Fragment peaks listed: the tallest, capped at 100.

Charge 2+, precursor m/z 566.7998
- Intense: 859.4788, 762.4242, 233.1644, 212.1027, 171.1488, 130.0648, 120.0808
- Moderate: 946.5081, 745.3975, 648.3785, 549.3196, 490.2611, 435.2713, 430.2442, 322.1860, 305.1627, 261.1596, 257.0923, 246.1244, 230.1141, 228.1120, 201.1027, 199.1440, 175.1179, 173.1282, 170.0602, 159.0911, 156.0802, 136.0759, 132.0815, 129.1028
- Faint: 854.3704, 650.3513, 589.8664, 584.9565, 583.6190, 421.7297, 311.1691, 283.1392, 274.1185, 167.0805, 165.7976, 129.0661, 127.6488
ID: WSPNVNIFR (prob. 99%)
Modified residues: none
Matched intensity: 63%
Precursor neutral mass: 1131.585 Da
Peptide ends: one end was not made by the enzyme
Peak labels: y1 +R = 175.12, y2 +F = 322.19, y3 +I = 435.27, y4 +N = 549.32, y5 +V = 648.38, y6 +N = 762.42, y7 +P = 859.48, y7++ = 430.24, y8 +S = 946.51, b2 +WS = 274.12, y2-NH3 = 305.16, y6-NH3 = 745.40, y7-NH3++ = 421.73, a2 = 246.12, int PN = 212.10, int IF-CO = 233.16, int IF = 261.16, int PNV = 311.17, immonium F = 120.08, immonium W = 159.09

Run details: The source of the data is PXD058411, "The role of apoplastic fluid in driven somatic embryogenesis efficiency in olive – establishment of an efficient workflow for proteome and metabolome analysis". Sample from Olea europaea subsp. europaea. Recorded for this sample: strain: cultivar Galega vulgar, embryogenic line; material: conditioned culture medium (secretome). The proteins had been digested by trypsin. The instrument in this experiment was Orbitrap Exploris 240.